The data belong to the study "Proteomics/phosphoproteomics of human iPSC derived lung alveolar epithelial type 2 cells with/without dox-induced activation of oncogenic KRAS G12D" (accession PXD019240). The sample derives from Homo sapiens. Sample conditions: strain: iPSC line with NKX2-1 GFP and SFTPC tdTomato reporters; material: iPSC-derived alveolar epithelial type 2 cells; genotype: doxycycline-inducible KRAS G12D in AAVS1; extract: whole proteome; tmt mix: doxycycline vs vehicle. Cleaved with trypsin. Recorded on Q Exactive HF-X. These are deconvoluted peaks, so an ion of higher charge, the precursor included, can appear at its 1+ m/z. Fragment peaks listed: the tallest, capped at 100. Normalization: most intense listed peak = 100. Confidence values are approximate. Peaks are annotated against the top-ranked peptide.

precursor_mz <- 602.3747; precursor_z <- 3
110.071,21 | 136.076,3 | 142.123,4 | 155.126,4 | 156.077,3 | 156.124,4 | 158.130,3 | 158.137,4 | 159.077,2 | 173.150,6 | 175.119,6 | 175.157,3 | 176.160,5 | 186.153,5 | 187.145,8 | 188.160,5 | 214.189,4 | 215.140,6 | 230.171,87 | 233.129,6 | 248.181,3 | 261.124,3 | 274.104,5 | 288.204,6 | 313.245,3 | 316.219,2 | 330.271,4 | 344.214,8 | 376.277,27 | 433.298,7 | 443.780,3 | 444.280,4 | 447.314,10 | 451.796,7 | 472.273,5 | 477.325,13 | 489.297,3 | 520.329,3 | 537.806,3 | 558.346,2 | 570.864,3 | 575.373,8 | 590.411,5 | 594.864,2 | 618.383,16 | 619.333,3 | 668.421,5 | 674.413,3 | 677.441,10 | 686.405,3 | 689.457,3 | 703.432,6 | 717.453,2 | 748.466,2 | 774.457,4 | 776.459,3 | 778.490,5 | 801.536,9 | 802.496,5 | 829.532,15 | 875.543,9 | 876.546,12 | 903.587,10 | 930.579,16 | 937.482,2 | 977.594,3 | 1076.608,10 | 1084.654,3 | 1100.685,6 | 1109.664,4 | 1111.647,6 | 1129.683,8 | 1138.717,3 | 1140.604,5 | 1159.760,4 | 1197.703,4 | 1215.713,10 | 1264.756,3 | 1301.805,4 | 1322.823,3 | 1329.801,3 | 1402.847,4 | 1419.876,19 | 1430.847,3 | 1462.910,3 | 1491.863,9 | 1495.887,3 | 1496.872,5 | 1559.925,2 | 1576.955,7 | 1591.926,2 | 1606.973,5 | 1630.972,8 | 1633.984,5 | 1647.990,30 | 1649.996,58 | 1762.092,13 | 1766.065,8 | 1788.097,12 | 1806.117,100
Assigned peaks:
ion	m/z
intact tag	230.171
y1	376.277
b4	930.579
b3	829.532
y2	477.325
y4	677.441
b7	1215.713
y6	875.543
a3	801.536
b1	344.214
b6-NH3	1111.647
b2	472.273
y3	590.411
y5	778.490
a2	444.280
b7-H2O	1197.703
a1	316.219
Top hit: [+229.1629]-NQK[+229.1629]TPTSLTK[+229.1629]
Conf.: confident, 99%
Other contenders: nothing close
Modified residues: a TMT 6/10/11-plex tag on the N-terminus, a TMT 6/10/11-plex tag on K3 and a TMT 6/10/11-plex tag on K10; Precursor mass error: -0.2 ppm; Explained intensity: 28%; Protein match: Metal-response element-binding transcription factor 2 (MTF2, Q9Y483); Precursor neutral mass: 1804.102 Da; Order not shown by the fragments: none